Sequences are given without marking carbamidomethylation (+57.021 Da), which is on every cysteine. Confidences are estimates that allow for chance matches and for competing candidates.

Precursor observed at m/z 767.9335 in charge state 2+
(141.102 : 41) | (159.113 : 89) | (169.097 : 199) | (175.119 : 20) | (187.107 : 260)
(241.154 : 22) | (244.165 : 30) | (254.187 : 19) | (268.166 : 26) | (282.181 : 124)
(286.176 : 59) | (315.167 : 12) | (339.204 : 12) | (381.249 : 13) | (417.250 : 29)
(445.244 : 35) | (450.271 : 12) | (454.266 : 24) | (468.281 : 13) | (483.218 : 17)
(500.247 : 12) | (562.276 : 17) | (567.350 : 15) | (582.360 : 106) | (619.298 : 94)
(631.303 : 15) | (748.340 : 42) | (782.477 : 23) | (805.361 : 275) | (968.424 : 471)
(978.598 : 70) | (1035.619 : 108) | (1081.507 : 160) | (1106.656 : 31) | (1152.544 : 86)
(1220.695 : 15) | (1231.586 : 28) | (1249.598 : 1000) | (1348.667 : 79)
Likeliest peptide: GGVTNAGPVTVPQLPK - fairly high, 90%
Modified residues: none
Intensity explained: 12%
Precursor neutral mass: 1533.852 Da
Residues the ladder does not order: G1-T4, P8-V9, T10-V11, P12-L14, P15-K16
Marked peaks:
m/z 244.165: y2
m/z 315.167: b4
m/z 468.281: y4-NH3
m/z 483.218: b6-NH3
m/z 500.247: b6
m/z 582.360: y5
m/z 782.477: y7
m/z 978.598: y9
m/z 1035.619: y10
m/z 1106.656: y11
m/z 1220.695: y12

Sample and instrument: Taxon: Nicotiana benthamiana. Recorded for this sample: material: leaf nuclear fractions and isolated Cajal bodies; extract: fluorescence-activated sorted nuclei and particles, crosslink reversed; method: label-free, Orbitrap Exploris 480, top20 HCD; pooled peak list. Proteolysis: trypsin. Multiply charged fragments may be listed at their singly charged m/z, since the data were charge-deconvoluted.